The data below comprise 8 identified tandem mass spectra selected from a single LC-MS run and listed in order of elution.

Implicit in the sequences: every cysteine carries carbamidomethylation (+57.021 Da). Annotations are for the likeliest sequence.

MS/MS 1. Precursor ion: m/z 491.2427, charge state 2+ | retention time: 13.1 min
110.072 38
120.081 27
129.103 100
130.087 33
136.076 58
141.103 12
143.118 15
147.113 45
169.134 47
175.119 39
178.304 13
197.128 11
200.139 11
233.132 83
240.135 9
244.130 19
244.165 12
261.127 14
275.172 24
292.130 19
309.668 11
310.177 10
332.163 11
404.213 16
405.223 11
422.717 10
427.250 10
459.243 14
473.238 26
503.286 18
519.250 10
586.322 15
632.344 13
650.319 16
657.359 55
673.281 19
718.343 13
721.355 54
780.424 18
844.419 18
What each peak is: 129.103 y1-18 | 233.132 a2 | 657.359 y7-64 | 721.355 y7 | 147.113 y1 | 130.087 y1-17 | 275.172 y3 | 503.286 y5 | 404.213 y4 | 650.319 y6 | 586.322 y6-64 | 459.243 precursor-64^2+ | 261.127 b2 | 197.128 b2-64 | 200.139 y2-18 | 332.163 b3
Interpretation: M(ox)IAM(ox)VEGAK [confident, 99%]

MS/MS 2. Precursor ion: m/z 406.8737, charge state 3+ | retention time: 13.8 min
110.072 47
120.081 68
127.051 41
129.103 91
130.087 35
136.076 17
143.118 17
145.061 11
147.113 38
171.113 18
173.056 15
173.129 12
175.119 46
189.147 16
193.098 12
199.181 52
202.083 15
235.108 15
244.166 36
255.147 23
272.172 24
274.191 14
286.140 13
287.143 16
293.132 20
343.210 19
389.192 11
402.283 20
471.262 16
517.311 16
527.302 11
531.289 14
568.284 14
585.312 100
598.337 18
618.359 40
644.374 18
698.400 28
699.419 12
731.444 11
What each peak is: 175.119 y1 | 618.359 y5 | 402.283 y3 | 517.311 y4 | 471.262 y8-18^2+ | 173.056 b2 | 274.191 y2 | 731.444 y6 | 145.061 a2
Interpretation: GDSNNLTDKVR [confident, 99%]

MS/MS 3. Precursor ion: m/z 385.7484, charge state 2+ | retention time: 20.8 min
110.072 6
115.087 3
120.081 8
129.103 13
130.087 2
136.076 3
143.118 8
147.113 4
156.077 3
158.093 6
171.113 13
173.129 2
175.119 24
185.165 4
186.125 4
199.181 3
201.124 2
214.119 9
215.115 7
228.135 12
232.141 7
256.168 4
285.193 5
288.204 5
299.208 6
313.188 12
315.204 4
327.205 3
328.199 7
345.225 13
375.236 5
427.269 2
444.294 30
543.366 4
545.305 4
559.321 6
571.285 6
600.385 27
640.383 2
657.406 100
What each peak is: 657.406 y7 | 444.294 y4 | 600.385 y6 | 175.119 y1 | 345.225 y3 | 171.113 b2 | 228.135 b3 | 313.188 internal GGVV | 214.119 internal GGV | 143.118 a2 | 328.199 y3-17 | 232.141 y2 | 215.115 y2-17 | 158.093 y1-17 | 299.208 a4 | 543.366 y5 | 256.168 internal GVV | 327.205 b4 | 427.269 y4-17 | 640.383 y7-17
Interpretation: IGGVVIGR [confident, 99%]

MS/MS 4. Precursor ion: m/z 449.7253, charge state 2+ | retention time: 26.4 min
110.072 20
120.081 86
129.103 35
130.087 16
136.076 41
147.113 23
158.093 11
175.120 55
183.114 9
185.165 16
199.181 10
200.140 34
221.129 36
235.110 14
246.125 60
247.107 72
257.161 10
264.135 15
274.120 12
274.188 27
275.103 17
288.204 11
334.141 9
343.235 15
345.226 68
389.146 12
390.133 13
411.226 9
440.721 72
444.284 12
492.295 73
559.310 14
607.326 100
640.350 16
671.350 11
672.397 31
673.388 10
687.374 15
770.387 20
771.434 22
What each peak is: 607.326 y5 | 120.081 immonium F | 492.295 y4 | 440.721 precursor-18^2+ | 345.226 y3 | 175.120 y1 | 136.076 immonium Y | 274.188 y2 | 770.387 y6 | 275.103 b2-17 | 264.135 a2 | 390.133 b3-17 | 274.120 b2-18 | 389.146 b3-18 | 158.093 y1-17 | 257.161 y2-17 | 334.141 internal DFA
Interpretation: QYDFAVR [confident, 99%]

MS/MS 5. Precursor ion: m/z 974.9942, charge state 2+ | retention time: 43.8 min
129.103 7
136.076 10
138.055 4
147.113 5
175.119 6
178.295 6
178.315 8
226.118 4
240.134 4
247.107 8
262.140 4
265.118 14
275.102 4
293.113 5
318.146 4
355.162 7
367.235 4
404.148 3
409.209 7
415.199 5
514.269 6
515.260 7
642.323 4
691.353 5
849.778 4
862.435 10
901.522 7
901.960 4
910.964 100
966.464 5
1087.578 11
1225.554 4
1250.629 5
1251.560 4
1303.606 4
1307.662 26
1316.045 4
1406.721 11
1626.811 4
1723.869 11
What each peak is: 910.964 y18^2+ | 1307.662 y13 | 1723.869 y17 | 1406.721 y14 | 1087.578 y11 | 136.076 immonium Y | 862.435 y17^2+ | 901.522 y9 | 175.119 y1 | 514.269 internal PPGYV | 1250.629 y12 | 415.199 internal PPGY | 966.464 precursor-17^2+ | 901.960 y18-18^2+ | 318.146 internal PGY | 1626.811 y16 | 642.323 b7 | 226.118 b3
Interpretation: GAPPGYVGYGEGGVLTEAVR [fairly confident, 90%]

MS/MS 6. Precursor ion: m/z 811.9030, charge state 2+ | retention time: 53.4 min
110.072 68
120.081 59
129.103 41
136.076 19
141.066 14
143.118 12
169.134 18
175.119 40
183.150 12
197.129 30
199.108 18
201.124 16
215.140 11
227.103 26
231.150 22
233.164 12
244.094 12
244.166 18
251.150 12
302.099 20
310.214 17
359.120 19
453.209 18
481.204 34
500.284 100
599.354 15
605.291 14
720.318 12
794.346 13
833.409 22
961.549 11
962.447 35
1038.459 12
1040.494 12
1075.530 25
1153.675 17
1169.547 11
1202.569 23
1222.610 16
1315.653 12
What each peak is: 120.081 immonium F | 175.119 y1 | 962.447 y8 | 1075.530 y9 | 833.409 y7 | 244.166 a3 | 1222.610 y10 | 605.291 y5 | 143.118 a2 | 720.318 y6
Interpretation: GITEFIELDTEEAR [confident, 99%]

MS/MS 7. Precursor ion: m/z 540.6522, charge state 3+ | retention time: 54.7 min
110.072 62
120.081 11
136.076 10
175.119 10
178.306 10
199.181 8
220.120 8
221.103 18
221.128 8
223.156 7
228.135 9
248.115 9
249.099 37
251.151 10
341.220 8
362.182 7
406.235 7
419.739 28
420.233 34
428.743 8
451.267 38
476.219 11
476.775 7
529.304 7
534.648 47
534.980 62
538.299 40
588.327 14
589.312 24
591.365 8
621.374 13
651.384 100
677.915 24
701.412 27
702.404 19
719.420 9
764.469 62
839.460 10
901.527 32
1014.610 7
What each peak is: 651.384 y5 | 110.072 immonium H | 764.469 y6 | 534.980 precursor-17^3+ | 534.648 precursor-18^3+ | 538.299 y4 | 451.267 y3 | 249.099 b2-17 | 420.233 b7-17^2+ | 901.527 y7 | 419.739 b7-18^2+ | 701.412 b6-18 | 677.915 y11^2+ | 589.312 b5-17 | 588.327 b5-18 | 621.374 y10^2+ | 136.076 immonium Y | 251.151 internal HL | 175.119 y1 | 839.460 b7-17 | 228.135 internal LN | 719.420 b6 | 248.115 b2-18 | 428.743 b7^2+ | 341.220 internal LNL | 223.156 internal HL-28 | 476.775 b8-17^2+ | 1014.610 y8 | 362.182 b3-17
Interpretation: QHLNLLHILSLYR [confident, 99%]

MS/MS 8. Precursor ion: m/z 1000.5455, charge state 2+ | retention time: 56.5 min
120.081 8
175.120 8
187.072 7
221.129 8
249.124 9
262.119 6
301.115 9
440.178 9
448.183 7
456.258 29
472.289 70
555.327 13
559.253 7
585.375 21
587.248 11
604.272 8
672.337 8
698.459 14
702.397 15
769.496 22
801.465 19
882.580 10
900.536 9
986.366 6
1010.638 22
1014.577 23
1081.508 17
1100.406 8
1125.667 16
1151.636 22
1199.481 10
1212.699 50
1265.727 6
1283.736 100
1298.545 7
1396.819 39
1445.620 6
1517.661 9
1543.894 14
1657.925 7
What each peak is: 1283.736 y12 | 472.289 y4 | 1212.699 y11 | 1396.819 y13 | 769.496 y7 | 1010.638 y9 | 585.375 y5 | 1125.667 y10 | 698.459 y6 | 1543.894 y14 | 587.248 b6-17 | 882.580 y8 | 301.115 internal GEN | 440.178 b5-17 | 120.081 immonium F | 175.120 y1 | 604.272 b6 | 1657.925 y15 | 187.072 internal GE | 448.183 internal GENF | 1265.727 y12-18 | 262.119 internal NF
Interpretation: GVGENFLASDQLALLPVTR [confident, 99%]

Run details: Cleavage enzyme: trypsin. The peptide ions were fragmented by HCD; the mass spectrometer was Orbitrap Fusion Lumos.